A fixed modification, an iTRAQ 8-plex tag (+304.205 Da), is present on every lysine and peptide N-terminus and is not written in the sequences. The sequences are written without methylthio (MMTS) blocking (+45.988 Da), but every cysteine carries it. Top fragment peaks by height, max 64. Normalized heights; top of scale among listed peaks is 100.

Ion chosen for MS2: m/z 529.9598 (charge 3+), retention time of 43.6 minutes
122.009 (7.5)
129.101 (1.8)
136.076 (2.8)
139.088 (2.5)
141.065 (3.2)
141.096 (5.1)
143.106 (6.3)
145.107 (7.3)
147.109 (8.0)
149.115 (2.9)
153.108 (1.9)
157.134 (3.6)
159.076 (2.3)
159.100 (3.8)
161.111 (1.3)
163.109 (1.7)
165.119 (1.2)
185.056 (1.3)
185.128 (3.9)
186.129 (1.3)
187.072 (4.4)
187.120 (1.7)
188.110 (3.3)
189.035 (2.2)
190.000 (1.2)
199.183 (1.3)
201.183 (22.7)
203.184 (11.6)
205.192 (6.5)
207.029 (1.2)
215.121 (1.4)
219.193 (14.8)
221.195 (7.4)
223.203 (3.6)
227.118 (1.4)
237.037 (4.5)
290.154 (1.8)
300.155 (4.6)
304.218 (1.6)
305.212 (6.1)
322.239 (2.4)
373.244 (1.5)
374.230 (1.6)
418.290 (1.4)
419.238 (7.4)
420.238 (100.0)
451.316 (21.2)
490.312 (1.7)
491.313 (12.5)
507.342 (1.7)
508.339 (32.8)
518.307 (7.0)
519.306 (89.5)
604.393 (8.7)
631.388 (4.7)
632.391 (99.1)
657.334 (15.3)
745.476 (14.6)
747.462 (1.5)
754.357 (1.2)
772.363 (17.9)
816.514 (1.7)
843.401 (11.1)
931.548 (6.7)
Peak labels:
- y1, 451.32
- y2, 508.34
- y3, 657.33
- y4, 772.36
- y5, 843.40
- b1, 420.24
- b2, 519.31
- b3, 632.39
- b4, 745.48
- b5, 816.51
- b6, 931.55
- y4-H2O, 754.36
- a2, 491.31
- a3, 604.39
- internal IA-CO, 157.13
- internal AD-CO, 159.08
- internal IA, 185.13
- internal AD, 187.07
- internal IAD, 300.16
- intact tag, 305.21
- internal IA+i, 186.13
Proposed peptides: {"DVIIADCGK": 0.99}
Mods: only the fixed ones
Elemental formula: C54[13C]14H118N16[15N]2O20S2
Theoretical neutral mass: 1586.8622 Da
Precursor error: -2.9 ppm
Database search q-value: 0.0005
Precursor neutral mass: 1586.858 Da

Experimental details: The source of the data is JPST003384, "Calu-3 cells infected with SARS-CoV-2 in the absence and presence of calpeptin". Origin (species): Homo sapiens. Experimental condition: strain: Calu-3; material: cells. Digestion protease: trypsin. Acquired on TripleTOF 5600.